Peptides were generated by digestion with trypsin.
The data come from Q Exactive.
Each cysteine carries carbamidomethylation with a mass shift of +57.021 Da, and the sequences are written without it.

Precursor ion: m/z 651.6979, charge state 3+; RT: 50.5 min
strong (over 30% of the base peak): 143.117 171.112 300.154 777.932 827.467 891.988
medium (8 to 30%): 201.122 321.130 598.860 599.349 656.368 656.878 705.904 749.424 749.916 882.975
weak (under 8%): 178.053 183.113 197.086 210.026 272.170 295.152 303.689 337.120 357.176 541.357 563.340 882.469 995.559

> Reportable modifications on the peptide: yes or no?
Nope.

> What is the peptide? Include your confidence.
1) AVEVGSVDAIISAAELRPR (prob. 0.99)

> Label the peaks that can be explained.
y2 = 272.170, y4 = 541.357, y10^2 = 563.340, y11^2 = 598.860, y12^2 = 656.368, y13^2 = 705.904, y14^2 = 749.424, y15^2 = 777.932, y16^2 = 827.467, y17^2 = 891.988, b2 = 171.112, b3 = 300.154, y8-17 = 882.469, y9-17 = 995.559, y17-18^2 = 882.975, a2 = 143.117, internal-IS-18 = 183.113, internal-IS = 201.122

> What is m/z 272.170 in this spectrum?
At m/z 272.170: y2, corresponding to the last 2 residues (PR), charge 1+.